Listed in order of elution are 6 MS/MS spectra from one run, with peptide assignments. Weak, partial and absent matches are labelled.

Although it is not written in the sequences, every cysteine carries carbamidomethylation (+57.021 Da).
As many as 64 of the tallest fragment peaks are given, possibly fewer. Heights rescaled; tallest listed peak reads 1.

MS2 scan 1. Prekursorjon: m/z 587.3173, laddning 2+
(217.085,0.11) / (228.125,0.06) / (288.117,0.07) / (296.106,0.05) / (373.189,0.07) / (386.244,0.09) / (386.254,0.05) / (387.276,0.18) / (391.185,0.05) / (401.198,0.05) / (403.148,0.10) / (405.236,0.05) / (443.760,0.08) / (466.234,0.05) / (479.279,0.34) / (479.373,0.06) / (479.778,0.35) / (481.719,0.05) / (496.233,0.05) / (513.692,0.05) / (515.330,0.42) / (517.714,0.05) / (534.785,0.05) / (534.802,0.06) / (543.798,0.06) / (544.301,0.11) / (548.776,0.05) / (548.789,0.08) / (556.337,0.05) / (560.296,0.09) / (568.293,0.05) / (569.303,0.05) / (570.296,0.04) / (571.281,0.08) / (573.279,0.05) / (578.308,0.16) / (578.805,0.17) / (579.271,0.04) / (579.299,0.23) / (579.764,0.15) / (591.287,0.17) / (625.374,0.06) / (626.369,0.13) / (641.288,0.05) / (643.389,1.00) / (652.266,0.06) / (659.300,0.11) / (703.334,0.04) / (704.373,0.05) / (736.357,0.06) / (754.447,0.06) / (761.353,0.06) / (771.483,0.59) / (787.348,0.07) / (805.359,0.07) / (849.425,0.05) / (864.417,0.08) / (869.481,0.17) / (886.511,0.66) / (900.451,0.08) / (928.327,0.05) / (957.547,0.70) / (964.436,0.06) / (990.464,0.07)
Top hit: no reliable match

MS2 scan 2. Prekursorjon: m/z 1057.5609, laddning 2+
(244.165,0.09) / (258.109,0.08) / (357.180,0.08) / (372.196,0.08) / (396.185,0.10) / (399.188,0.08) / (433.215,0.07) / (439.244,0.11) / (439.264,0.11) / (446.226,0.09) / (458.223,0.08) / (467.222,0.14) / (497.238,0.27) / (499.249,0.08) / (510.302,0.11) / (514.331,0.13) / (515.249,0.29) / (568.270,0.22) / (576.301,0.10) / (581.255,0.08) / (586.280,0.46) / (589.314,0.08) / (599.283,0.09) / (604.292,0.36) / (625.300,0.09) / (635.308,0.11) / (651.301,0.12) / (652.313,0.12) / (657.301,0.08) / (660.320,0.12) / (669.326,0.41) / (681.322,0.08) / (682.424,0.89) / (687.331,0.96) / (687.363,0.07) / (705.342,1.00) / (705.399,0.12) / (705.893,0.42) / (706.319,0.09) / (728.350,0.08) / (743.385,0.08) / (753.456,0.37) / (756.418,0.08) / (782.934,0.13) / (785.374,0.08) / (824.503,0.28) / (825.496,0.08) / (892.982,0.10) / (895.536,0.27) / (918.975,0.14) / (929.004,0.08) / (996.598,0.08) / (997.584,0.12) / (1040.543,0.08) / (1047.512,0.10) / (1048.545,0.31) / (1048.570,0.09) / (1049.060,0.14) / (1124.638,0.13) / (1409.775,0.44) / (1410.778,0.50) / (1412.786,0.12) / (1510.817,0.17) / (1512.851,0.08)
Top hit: none found

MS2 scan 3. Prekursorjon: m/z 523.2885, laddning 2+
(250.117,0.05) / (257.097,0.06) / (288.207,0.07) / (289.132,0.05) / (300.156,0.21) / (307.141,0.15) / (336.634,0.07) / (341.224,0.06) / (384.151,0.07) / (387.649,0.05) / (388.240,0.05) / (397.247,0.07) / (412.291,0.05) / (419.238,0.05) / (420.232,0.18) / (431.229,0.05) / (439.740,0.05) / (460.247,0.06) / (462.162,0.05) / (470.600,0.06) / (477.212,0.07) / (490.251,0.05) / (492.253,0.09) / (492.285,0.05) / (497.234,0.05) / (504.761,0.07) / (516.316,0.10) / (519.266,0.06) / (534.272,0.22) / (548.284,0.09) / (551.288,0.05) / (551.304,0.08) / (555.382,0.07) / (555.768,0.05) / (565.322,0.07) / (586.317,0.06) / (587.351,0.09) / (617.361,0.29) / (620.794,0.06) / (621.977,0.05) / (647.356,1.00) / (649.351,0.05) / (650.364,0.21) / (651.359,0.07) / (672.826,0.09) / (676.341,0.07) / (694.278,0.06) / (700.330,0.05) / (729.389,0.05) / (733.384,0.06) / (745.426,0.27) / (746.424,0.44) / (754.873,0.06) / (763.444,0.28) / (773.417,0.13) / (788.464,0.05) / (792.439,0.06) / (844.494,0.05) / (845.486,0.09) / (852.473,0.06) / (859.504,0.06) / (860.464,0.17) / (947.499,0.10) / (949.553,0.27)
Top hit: ADLVLNICK
Assignment confidence: fairly confident, 95%
Explained intensity: 33%
Peak labels: y2 = 307.141, y3 = 420.232, y4 = 534.272, y5 = 647.356, y6 = 746.424, y7 = 859.504, b3 = 300.156, y2-H2O = 289.132

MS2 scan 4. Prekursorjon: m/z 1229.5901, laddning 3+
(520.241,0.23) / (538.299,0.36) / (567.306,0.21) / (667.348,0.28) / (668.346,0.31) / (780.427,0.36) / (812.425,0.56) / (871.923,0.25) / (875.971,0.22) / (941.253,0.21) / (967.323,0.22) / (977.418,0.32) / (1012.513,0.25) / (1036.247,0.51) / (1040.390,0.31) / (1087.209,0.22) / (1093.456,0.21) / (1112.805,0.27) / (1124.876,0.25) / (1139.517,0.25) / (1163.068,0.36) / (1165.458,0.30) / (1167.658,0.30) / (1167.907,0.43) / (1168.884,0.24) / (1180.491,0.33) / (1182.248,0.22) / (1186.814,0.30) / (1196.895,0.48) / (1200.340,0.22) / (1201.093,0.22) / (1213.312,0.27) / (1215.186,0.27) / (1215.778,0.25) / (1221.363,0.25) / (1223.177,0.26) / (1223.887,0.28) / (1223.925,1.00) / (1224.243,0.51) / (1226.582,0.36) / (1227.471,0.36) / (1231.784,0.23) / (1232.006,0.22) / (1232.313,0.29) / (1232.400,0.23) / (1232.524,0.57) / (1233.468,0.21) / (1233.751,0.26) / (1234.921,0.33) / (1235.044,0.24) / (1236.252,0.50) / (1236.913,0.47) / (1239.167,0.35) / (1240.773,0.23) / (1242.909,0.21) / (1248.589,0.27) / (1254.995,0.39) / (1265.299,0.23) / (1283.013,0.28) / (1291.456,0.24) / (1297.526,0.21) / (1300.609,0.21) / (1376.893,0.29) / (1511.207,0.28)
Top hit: not identified

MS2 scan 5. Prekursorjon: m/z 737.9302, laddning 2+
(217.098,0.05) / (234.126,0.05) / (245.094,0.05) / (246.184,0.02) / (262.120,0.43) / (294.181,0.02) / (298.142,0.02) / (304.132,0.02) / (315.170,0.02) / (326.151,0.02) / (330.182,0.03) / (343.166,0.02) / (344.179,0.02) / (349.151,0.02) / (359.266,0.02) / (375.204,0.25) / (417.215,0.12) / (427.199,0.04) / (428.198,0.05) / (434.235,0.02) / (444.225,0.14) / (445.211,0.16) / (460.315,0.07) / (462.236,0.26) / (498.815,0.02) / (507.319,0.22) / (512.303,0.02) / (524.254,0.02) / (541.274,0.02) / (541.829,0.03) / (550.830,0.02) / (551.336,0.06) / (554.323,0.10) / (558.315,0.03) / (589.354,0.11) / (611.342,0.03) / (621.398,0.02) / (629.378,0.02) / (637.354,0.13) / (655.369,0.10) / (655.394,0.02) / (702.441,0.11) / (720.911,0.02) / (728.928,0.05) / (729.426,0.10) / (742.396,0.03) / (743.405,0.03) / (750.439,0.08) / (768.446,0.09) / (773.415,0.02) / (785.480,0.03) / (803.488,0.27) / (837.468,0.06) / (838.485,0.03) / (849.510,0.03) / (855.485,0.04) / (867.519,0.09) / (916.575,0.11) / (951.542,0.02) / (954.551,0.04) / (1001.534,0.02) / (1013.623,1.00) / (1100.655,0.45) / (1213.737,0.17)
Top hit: FNLSPTTLEIIVK
Assignment confidence: fairly confident, 90%
Other contenders: FNLSPTLTEIIVK - doubtful, 5%
Explained intensity: 64%
Peak labels, assuming the first: y2 = 246.184, y3 = 359.266, y8 = 916.575, y9 = 1013.623, y9 2+ = 507.319, y10 = 1100.655, y10 2+ = 550.830, y11 = 1213.737, b2 = 262.120, b3 = 375.204, b4 = 462.236, y10-H2O 2+ = 541.829, y12-H2O 2+ = 655.394, b2-NH3 = 245.094, b4-H2O = 444.225, b4-NH3 = 445.211, b5-H2O = 541.274, a2 = 234.126, p-H2O 2+ = 728.928, p-NH3 2+ = 729.426, internal NLS = 315.170, internal PTTLEI = 655.369

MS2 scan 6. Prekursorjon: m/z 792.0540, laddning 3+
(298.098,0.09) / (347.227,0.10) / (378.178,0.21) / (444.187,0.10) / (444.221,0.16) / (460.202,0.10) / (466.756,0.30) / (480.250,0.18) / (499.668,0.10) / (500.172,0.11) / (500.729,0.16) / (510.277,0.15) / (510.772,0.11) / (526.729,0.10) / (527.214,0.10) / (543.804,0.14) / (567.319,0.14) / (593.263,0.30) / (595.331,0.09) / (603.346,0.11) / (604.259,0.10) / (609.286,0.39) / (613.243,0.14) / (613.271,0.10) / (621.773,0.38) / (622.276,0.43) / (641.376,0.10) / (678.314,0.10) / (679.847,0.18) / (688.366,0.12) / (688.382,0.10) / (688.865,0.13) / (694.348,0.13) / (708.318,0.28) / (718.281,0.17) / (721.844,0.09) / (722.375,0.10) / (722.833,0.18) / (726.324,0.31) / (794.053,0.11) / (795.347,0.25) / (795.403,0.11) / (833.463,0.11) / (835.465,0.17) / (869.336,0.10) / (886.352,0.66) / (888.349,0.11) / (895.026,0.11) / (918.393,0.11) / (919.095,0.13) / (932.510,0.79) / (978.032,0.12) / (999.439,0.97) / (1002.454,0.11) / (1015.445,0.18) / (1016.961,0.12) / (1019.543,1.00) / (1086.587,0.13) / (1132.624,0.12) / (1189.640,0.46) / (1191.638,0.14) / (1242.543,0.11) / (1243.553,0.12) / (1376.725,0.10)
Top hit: no peptide assigned

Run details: Species of origin: Adineta vaga. Recorded for this sample: material: whole animal soluble protein extract. Proteolytic enzyme: trypsin. The instrument used was timsTOF Pro.